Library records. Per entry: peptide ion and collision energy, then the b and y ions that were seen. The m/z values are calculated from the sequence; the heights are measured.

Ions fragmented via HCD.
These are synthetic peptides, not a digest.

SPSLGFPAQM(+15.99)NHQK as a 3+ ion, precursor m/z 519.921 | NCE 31
picco 147.113: 97 y1
picco 185.092: 266 b2
picco 272.124: 105 b3
picco 275.171: 43 y2
picco 385.208: 12 b4
picco 412.230: 32 y3
picco 436.706: 37 y7^2+
picco 442.230: 21 b5
picco 485.232: 999 y8^2+
picco 526.273: 51 y4
picco 558.766: 117 y9^2+
picco 587.277: 381 y10^2+
picco 589.298: 85 b6
picco 643.819: 172 y11^2+
picco 673.309: 86 y5
picco 687.335: 275 y12^2+
picco 735.862: 19 y13^2+
picco 801.367: 92 y6
picco 872.404: 85 y7
picco 969.457: 426 y8
picco 1173.547: 49 y10

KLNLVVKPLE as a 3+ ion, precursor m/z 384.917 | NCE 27
picco 148.060: 171 y1
picco 242.186: 21 b2
picco 261.145: 63 y2
picco 284.694: 4 b5^2+
picco 293.184: 28 y5^2+
picco 342.718: 8 y6^2+
picco 356.229: 212 b3
picco 358.197: 999 y3
picco 398.276: 2 b7^2+
picco 446.803: 29 b8^2+
picco 469.313: 832 b4
picco 486.292: 192 y4
picco 503.345: 36 b9^2+
picco 568.382: 85 b5
picco 585.361: 523 y5
picco 667.450: 35 b6
picco 684.429: 27 y6
picco 795.545: 14 b7
picco 892.598: 2 b8

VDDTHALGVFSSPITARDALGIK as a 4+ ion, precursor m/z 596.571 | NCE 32
picco 147.113: 210 y1
picco 215.103: 94 b2
picco 260.197: 59 y2
picco 284.622: 24 b5^2+
picco 317.218: 117 y3
picco 330.130: 18 b3
picco 353.217: 41 y10^3+
picco 385.568: 135 y11^3+
picco 405.193: 28 b8^2+
picco 414.579: 17 y12^3+
picco 430.302: 25 y4
picco 472.780: 71 y9^2+
picco 492.612: 18 y14^3+
picco 501.340: 74 y5
picco 529.322: 79 y10^2+
picco 568.236: 47 b5
picco 577.848: 790 y11^2+
picco 621.364: 470 y12^2+
picco 639.273: 143 b6
picco 651.702: 97 y19^3+
picco 664.880: 999 y13^2+
picco 685.385: 55 y20^3+
picco 723.727: 80 y21^3+
picco 738.414: 658 y14^2+
picco 752.357: 95 b7
picco 762.069: 408 y22^3+
picco 787.949: 67 y15^2+
picco 809.379: 487 b8
picco 816.459: 296 y16^2+
picco 843.505: 33 y8
picco 873.001: 180 y17^2+
picco 908.447: 310 b9
picco 944.552: 61 y9
picco 977.049: 22 y19^2+
picco 977.487: 24 b19^2+
picco 1055.516: 46 b10
picco 1154.689: 95 y11

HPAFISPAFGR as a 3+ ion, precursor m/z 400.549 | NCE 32
picco 175.119: 177 y1
picco 232.140: 91 y2
picco 235.119: 439 b2
picco 274.153: 350 y5^2+
picco 306.156: 113 b3
picco 317.669: 16 y6^2+
picco 327.174: 12 b6^2+
picco 379.209: 532 y3
picco 450.246: 706 y4
picco 453.224: 553 b4
picco 547.299: 999 y5
picco 566.309: 246 b5
picco 634.331: 156 y6
picco 653.341: 62 b6

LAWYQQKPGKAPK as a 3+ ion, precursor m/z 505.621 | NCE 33
picco 147.113: 289 y1
picco 185.128: 459 b2
picco 244.166: 717 y2
picco 299.190: 44 y6^2+
picco 315.203: 177 y3
picco 371.208: 36 b3
picco 491.296: 140 y9^2+
picco 572.827: 793 y10^2+
picco 597.372: 713 y6
picco 665.867: 999 y11^2+
picco 701.385: 788 y12^2+
picco 725.467: 179 y7
picco 853.525: 135 y8
picco 981.584: 128 y9
picco 1144.647: 61 y10

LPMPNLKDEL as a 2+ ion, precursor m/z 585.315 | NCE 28
picco 132.102: 42 y1
picco 211.144: 314 b2
picco 261.145: 14 y2
picco 342.185: 118 b3
picco 376.171: 18 y3
picco 414.727: 192 y7^2+
picco 439.237: 8 b4
picco 455.247: 27 b8^2+
picco 480.247: 169 y8^2+
picco 504.266: 72 y4
picco 519.768: 153 b9^2+
picco 528.773: 693 y9^2+
picco 553.280: 33 b5
picco 617.350: 44 y5
picco 666.364: 50 b6
picco 731.393: 41 y6
picco 794.459: 51 b7
picco 828.446: 999 y7
picco 909.486: 40 b8
picco 959.487: 274 y8
picco 1038.529: 40 b9
picco 1056.539: 105 y9

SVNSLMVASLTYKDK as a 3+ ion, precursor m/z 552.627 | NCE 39
picco 147.113: 648 y1
picco 187.108: 645 b2
picco 262.140: 398 y2
picco 301.151: 126 b3
picco 388.183: 89 b4
picco 390.235: 523 y3
picco 501.267: 65 b5
picco 512.787: 60 y9^2+
picco 553.298: 697 y4
picco 632.307: 71 b6
picco 654.346: 716 y5
picco 767.430: 206 y6
picco 854.462: 568 y7
picco 925.499: 999 y8
picco 1024.567: 598 y9
picco 1155.608: 373 y10
picco 1268.692: 77 y11

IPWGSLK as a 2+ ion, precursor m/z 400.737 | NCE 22
picco 147.113: 15 y1
picco 211.144: 41 b2
picco 260.197: 3 y2
picco 295.668: 14 y5^2+
picco 344.195: 999 y6^2+
picco 347.229: 2 y3
picco 397.223: 5 b3
picco 404.250: 32 y4
picco 541.277: 14 b5
picco 590.330: 174 y5
picco 654.361: 7 b6
picco 687.382: 406 y6

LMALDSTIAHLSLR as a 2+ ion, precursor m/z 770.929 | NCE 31
picco 175.119: 168 y1
picco 245.132: 752 b2
picco 288.203: 58 y2
picco 316.169: 836 b3
picco 375.235: 270 y3
picco 429.253: 62 b4
picco 488.319: 237 y4
picco 499.293: 99 y9^2+
picco 544.280: 123 b5
picco 556.807: 134 y10^2+
picco 613.349: 275 y11^2+
picco 625.378: 455 y5
picco 648.867: 679 y12^2+
picco 696.415: 734 y6
picco 714.387: 412 y13^2+
picco 732.360: 67 b7
picco 809.499: 409 y7
picco 845.444: 24 b8
picco 910.547: 339 y8
picco 997.579: 649 y9
picco 1053.540: 93 b10
picco 1112.606: 999 y10
picco 1166.624: 27 b11
picco 1225.690: 322 y11
picco 1296.727: 456 y12
picco 1427.767: 27 y13

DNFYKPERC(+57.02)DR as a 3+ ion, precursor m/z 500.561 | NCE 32
picco 175.119: 283 y1
picco 230.077: 416 b2
picco 290.146: 5 y2
picco 303.642: 58 y4^2+
picco 368.164: 15 y5^2+
picco 377.146: 70 b3
picco 416.690: 786 y6^2+
picco 450.177: 29 y3
picco 480.738: 439 y7^2+
picco 540.209: 5 b4
picco 562.269: 999 y8^2+
picco 606.278: 19 y4
picco 635.803: 809 y9^2+
picco 663.283: 19 b10^2+
picco 668.304: 58 b5
picco 692.825: 46 y10^2+
picco 832.373: 22 y6